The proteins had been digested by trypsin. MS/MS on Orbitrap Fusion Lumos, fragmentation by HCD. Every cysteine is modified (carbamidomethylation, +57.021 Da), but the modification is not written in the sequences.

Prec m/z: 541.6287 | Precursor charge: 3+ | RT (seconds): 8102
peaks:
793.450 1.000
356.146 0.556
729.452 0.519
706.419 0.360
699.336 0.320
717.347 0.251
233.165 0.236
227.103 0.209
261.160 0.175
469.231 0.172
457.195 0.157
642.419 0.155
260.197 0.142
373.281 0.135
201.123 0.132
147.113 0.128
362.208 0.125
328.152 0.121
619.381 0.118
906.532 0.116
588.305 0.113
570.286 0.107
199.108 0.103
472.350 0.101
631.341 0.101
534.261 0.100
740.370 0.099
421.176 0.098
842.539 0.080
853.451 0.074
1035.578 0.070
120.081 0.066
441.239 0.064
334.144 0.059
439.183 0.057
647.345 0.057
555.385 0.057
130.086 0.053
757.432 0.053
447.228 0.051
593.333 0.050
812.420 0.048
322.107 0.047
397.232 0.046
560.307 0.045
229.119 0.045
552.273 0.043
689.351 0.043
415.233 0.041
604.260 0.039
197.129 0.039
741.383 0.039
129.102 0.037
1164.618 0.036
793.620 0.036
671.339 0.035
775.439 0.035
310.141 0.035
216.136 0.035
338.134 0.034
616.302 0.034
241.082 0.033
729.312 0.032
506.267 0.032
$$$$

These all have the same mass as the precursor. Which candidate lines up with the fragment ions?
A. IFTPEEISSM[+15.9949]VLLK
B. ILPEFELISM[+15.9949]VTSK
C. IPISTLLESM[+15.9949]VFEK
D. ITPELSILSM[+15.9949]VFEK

A, i.e. IFTPEEISSM[+15.9949]VLLK. Tally of matched b and y ions: 16 for A, 1 for B, 1 for C and 2 for D.

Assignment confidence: 99%
Peak identities:
793.45: y7
356.15: int(PEE)
729.45: y7-64
706.42: y6
699.34: b6-18
717.35: b6
233.17: a2
227.10: int(PE)
261.16: b2
469.23: int(PEEI)
457.20: int(TPEE)
642.42: y6-64
260.20: y2
373.28: y3
201.12: int(IS)
147.11: y1
362.21: b3
328.15: int(TPE)
619.38: y5
906.53: y8
588.31: b5
199.11: int(TP)
472.35: y4
631.34: y11^2+
421.18: int(SSM[+15.9949]V)
842.54: y8-64
1035.58: y9
120.08: immonium F
334.14: int(SM[+15.9949]V)
555.39: y5-64
130.09: y1-17
447.23: int(SM[+15.9949]VL)
812.42: b7-18
322.11: int(SSM[+15.9949])
397.23: y7^2+
560.31: a5
689.35: a6
129.10: y1-18
1164.62: y10
775.44: y7-18
310.14: int(TPE-18)
338.13: int(PEE-18)